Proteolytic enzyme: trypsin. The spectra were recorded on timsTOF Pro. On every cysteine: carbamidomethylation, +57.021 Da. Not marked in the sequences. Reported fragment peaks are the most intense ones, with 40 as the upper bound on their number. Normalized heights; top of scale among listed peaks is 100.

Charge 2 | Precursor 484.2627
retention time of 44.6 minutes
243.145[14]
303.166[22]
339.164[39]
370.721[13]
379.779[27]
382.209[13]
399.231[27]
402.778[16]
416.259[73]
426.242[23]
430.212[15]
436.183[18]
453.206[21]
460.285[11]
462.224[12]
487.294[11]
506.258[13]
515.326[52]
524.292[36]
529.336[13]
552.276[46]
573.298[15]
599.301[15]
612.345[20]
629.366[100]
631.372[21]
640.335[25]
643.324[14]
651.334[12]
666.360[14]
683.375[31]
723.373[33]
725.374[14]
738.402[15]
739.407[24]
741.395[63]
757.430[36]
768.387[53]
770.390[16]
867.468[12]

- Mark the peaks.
  416.259 is y3+ +LQR, 515.326 is y4+ +V, 629.366 is y5+ +N, 757.430 is y6+ +Q, 339.164 is b3+ +(-17.03)-QVQ, 453.206 is b4+ +N, 552.276 is b5+ +V, 399.231 is y3-NH3+, 612.345 is y5-NH3+, 436.183 is b4-NH3+

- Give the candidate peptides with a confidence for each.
  (-17.03)-QVQNVLQR (0.98)

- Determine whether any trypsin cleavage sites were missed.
  No missed sites.

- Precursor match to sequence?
  The m/z calculates to 484.2696, so the error is -14.3 ppm.

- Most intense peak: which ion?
  That's y5+ at m/z 629.366, in other words the last 5 residues (NVLQR), charge 1+.

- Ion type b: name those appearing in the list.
  b3, b4 and b5.